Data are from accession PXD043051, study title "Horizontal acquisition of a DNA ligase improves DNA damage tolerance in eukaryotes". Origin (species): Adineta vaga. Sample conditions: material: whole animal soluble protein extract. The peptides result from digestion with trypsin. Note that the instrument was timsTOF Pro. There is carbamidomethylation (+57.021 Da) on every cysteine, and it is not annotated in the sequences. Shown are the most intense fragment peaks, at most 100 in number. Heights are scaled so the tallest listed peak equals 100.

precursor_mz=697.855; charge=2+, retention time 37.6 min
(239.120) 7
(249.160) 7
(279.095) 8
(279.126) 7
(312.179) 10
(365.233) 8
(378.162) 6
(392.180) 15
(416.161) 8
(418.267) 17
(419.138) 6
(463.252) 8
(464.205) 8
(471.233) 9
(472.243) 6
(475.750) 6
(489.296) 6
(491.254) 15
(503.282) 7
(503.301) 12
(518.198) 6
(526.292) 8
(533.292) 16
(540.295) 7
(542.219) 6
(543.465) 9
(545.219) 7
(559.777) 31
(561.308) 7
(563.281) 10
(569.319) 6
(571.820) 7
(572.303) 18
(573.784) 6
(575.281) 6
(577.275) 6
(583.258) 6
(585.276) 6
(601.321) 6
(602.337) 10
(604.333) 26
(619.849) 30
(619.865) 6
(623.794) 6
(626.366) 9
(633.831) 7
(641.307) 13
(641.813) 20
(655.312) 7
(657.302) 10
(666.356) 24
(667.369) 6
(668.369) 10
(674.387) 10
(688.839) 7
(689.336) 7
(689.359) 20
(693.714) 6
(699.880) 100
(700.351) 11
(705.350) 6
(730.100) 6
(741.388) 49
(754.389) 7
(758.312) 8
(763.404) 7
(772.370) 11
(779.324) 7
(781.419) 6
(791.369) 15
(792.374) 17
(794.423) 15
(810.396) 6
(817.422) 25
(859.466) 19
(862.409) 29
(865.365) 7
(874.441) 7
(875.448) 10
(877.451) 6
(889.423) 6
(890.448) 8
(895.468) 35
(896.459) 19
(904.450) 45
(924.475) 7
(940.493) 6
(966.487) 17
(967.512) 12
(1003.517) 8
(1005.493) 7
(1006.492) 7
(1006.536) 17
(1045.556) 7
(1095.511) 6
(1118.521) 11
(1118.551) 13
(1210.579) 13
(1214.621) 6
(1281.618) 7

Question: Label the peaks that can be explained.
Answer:
mz,ion
418.27,y4
533.29,y5 +N[+0.9840]
604.33,y6 +A
741.39,y7 +H
904.45,y8 +Y
1003.52,y9 +V
1118.55,y10 +D
559.78,y10 2+
1281.62,y11 +Y
641.31,y11 2+
392.18,b3 +LYD
491.25,b4 +V
791.37,b6 +YH
862.41,b7 +A
249.16,a2
463.25,a4
688.84,parent-H2O 2+
689.34,parent-NH3 2+
378.16,internal-YDV
471.23,internal-VYHA
641.81,y11 2+ iso1

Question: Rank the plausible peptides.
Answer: LYDVYHAN[+0.9840]GITK (0.98)